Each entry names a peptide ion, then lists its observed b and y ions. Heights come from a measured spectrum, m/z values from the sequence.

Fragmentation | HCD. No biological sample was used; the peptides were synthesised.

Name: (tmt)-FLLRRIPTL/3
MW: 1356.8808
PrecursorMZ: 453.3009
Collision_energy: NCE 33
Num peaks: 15
132.102 86 y1
233.150 23 y2
300.197 9 y5²⁺
330.202 77 y3
377.239 73 b1
378.248 14 y6²⁺
380.258 32 b4²⁺
434.790 9 y7²⁺
443.286 23 y4
458.308 100 b5²⁺
490.323 86 b2
491.332 27 y8²⁺
514.850 9 b6²⁺
599.388 18 y5
603.407 18 b3

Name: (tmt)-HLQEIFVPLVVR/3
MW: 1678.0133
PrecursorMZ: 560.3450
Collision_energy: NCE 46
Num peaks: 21
175.119 40 y1
184.118 5 b1²⁺
240.660 3 b2²⁺
274.187 7 y2
292.200 6 y5²⁺
304.690 51 b3²⁺
367.229 100 b1
369.211 40 b4²⁺
373.256 17 y3
425.753 2 b5²⁺
480.313 63 b2
486.340 16 y4
583.393 72 y5
608.372 40 b3
682.461 14 y6
737.414 62 b4
829.529 19 y7
850.498 11 b5
942.614 3 y8
997.567 2 b6
1071.656 1 y9

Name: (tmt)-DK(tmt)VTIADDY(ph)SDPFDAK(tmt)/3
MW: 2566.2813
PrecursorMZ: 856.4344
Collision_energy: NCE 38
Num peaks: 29
345.197 18 b1
351.731 6 b2²⁺
376.276 33 y1
401.265 14 b3²⁺
403.734 16 y5²⁺
447.313 86 y2
451.789 51 b4²⁺
508.331 36 b5²⁺
543.850 19 b6²⁺
562.340 40 y3
601.363 47 b7²⁺
658.877 62 b8²⁺
702.455 8 b2
709.408 20 y4
780.392 10 b9²⁺
801.523 8 b3
806.461 100 y5
881.421 39 b11²⁺
902.571 10 b4
921.488 8 y6
1008.520 8 y7
1015.655 7 b5
1060.995 3 b14²⁺
1086.692 5 b6
1201.719 4 b7
1251.550 3 y8
1316.746 3 b8
1481.604 2 y10
1552.641 2 y11

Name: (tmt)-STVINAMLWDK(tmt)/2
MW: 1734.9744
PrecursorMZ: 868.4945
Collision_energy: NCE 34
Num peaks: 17
317.202 19 b1
376.276 100 y1
418.250 27 b2
491.303 23 y2
517.318 44 b3
630.402 27 b4
677.382 23 y3
744.445 17 b5
790.466 15 y4
815.482 23 b6
921.507 10 y5
946.523 15 b7
992.544 6 y6
1059.607 12 b8
1106.587 10 y7
1219.671 8 y8
1360.713 6 b10

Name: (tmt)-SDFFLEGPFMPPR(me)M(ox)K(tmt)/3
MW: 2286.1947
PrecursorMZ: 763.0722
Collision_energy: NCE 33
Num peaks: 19
317.202 20 b1
376.276 15 y1
432.229 100 b2
444.270 19 y5²⁺
579.298 31 b3
631.851 12 y8²⁺
660.362 61 y9²⁺
724.883 15 y10²⁺
726.366 50 b4
781.425 16 y11²⁺
839.450 41 b5
854.959 8 y12²⁺
882.953 5 b13²⁺
887.533 18 y5
928.494 17 y13²⁺
968.493 69 b6
1025.514 51 b7
1269.635 14 b9
1400.676 17 b10

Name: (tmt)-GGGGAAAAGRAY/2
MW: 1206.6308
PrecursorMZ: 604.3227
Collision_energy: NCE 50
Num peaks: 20
182.081 33 y1
253.118 14 y2
287.192 14 b1
344.213 6 b2
401.235 7 b3
409.219 4 y3
458.256 36 b4
466.241 6 y4
478.267 2 b10²⁺
529.293 100 b5
537.278 4 y5
600.330 96 b6
608.315 4 y6
671.367 41 b7
679.352 5 y7
742.405 9 b8
750.389 2 y8
799.426 7 b9
807.411 3 y9
921.454 1 y11

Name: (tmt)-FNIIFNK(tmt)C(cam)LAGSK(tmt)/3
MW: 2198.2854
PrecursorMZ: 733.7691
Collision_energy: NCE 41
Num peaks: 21
376.276 72 y1
377.239 70 b1
463.308 34 y2
491.282 100 b2
520.329 72 y3
591.366 71 y4
604.366 99 b3
611.373 19 y7²⁺
668.395 41 y8²⁺
704.450 28 y5
717.450 68 b4
741.929 27 y9²⁺
748.428 31 b8²⁺
798.471 23 y10²⁺
804.970 15 b9²⁺
840.489 17 b10²⁺
869.000 9 b11²⁺
912.034 13 y12²⁺
912.516 13 b12²⁺
978.561 18 b6
1482.850 12 y9

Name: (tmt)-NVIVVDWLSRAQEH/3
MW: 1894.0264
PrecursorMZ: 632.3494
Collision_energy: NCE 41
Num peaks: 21
156.077 100 y1
285.119 5 y2
344.213 34 b1
413.178 2 y3
420.720 2 y7²⁺
443.282 89 b2
484.215 5 y4
513.759 3 y8²⁺
556.366 77 b3
640.316 2 y5
655.434 41 b4
706.417 3 b10²⁺
727.348 19 y6
754.502 9 b5
805.964 5 b12²⁺
840.432 14 y7
869.529 30 b6
1026.512 9 y8
1055.609 3 b7
1141.538 8 y9
1240.607 3 y10

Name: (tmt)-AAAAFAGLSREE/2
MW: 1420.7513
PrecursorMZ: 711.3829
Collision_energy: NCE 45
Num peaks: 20
148.060 7 y1
277.103 6 y2
301.207 95 b1
372.244 75 b2
433.204 9 y3
443.282 77 b3
490.246 4 y9²⁺
514.319 100 b4
520.236 11 y4
561.283 3 y11²⁺
573.335 3 b10²⁺
661.387 42 b5
690.342 8 y6
732.424 18 b6
761.379 5 y7
789.446 30 b7
908.447 3 y8
979.484 3 y9
989.562 2 b9
1121.559 3 y11

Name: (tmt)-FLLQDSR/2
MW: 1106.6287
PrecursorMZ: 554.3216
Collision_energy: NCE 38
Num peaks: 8
175.119 9 y1
262.151 100 y2
377.239 11 b1
490.323 10 b2
603.407 6 b3
618.321 1 y5
731.465 2 b4
846.492 14 b5

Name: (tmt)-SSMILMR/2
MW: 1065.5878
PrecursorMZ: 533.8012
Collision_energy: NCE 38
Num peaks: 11
175.119 100 y1
306.159 7 y2
317.202 11 b1
404.234 14 b2
419.243 4 y3
535.275 74 b3
648.359 93 b4
663.368 6 y5
750.400 11 y6
761.443 59 b5
892.483 12 b6

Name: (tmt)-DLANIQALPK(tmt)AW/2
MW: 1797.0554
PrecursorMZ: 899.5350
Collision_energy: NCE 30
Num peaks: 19
345.197 24 b1
458.281 20 b2
529.318 25 b3
633.392 3 y3
643.361 31 b4
730.445 100 y4
756.445 29 b5
761.971 39 b10²⁺
797.490 56 b11²⁺
843.529 19 y5
884.504 25 b6
914.566 21 y6
955.541 28 b7
1042.625 19 y7
1068.625 41 b8
1155.709 7 y8
1269.752 7 y9
1340.789 5 y10
1453.873 3 y11

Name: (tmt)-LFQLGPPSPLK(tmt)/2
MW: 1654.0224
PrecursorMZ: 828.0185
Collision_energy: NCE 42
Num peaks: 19
343.254 78 b1
376.276 59 y1
385.752 1 y5²⁺
434.279 6 y6²⁺
489.360 6 y2
490.323 61 b2
586.413 82 y3
618.381 100 b3
673.445 17 y4
731.465 29 b4
770.497 30 y5
788.487 38 b5
867.550 42 y6
885.540 3 b6
924.572 31 y7
1037.656 6 y8
1069.624 4 b8
1165.714 2 y9
1312.783 2 y10

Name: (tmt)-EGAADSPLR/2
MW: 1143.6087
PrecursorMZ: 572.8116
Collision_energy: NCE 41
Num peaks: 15
175.119 45 y1
288.203 2 y2
359.213 14 b1
385.256 9 y3
416.234 6 b2
472.288 100 y4
487.271 19 b3
558.308 18 b4
587.315 2 y5
658.352 2 y6
673.335 77 b5
729.389 2 y7
760.367 34 b6
786.410 18 y8
857.420 3 b7